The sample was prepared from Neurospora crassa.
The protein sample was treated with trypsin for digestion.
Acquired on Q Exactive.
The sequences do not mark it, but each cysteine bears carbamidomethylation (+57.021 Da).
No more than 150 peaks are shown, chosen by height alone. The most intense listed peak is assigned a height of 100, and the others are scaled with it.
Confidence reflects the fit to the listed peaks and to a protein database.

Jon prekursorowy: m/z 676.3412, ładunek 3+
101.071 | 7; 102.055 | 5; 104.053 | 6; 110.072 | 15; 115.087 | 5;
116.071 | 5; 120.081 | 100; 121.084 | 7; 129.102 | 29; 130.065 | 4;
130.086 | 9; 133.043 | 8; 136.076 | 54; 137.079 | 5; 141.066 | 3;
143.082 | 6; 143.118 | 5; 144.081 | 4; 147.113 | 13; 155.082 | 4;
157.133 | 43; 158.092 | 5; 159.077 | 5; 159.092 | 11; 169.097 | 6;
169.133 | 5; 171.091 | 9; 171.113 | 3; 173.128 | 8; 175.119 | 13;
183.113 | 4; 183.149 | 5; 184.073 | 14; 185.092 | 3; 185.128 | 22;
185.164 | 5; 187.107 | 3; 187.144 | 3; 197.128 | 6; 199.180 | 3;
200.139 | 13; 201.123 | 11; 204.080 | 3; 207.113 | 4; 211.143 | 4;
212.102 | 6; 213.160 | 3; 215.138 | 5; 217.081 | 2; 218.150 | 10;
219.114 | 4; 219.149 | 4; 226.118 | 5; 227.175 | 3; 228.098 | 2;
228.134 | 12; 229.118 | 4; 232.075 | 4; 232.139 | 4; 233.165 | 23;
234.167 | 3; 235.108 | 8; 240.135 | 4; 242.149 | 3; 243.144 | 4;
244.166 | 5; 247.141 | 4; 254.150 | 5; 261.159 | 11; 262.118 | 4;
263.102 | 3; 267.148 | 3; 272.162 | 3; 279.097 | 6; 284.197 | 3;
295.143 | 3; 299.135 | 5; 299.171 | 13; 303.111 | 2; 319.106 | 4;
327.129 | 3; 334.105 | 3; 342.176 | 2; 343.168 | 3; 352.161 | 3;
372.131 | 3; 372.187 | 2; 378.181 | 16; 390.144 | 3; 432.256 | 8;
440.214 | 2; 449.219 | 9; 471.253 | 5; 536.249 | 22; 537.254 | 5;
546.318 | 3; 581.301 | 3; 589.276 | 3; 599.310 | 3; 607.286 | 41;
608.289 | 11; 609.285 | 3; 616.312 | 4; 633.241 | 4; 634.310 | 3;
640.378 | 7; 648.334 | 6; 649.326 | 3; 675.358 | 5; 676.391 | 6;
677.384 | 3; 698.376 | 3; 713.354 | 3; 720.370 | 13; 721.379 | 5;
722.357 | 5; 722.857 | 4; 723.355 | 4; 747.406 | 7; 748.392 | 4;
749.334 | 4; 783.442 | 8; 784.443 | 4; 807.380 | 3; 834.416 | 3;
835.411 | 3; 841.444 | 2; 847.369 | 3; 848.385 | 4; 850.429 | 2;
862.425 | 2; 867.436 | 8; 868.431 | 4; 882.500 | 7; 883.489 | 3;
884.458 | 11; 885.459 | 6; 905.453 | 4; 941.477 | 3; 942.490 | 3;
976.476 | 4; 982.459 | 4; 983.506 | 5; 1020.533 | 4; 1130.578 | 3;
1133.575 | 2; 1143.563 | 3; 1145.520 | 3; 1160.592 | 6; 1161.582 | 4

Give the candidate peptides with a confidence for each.
AININKEVYDFLASACAK
Confidence in the match: probable

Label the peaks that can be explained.
102.06 → immonium E
120.08 → immonium F
121.08 → immonium F 13C
129.10 → y1-H2O
130.09 → y1-NH3
133.04 → immonium C(cam)
136.08 → immonium Y
137.08 → immonium Y 13C
141.07 → int AS-H2O
147.11 → y1
157.13 → a2
159.08 → int AS
185.13 → b2
200.14 → y2-H2O
201.12 → y2-NH3
204.08 → int AC-CO
218.15 → y2
228.13 → int IN
229.12 → int EV
232.08 → int AC
233.17 → int FL-CO
234.17 → int FL-CO 13C
235.11 → int DF-CO
243.14 → int NK
254.15 → int LAS-H2O
261.16 → int FL
263.10 → int DF
272.16 → int LAS
279.10 → int YD
295.14 → y6-H2O^2
299.17 → b3
303.11 → int ACA
319.11 → int SAC
342.18 → int NIN
372.19 → int NKE
378.18 → y3
390.14 → int ASAC
449.22 → y4
471.25 → int NKEV
536.25 → y5
537.25 → y5 13C
589.28 → y6-H2O
607.29 → y6
608.29 → y6 13C
720.37 → y7
721.38 → y7 13C
783.44 → b7
784.44 → b7 13C
867.44 → y8
882.50 → b8
905.45 → b16^2
982.46 → y9
1143.56 → b10-NH3
1145.52 → y10
1160.59 → b10

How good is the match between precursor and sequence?
By calculation the m/z is 676.3471, which means an error of -8.7 ppm.

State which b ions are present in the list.
b2, b3, b7, b8, b10 and b16.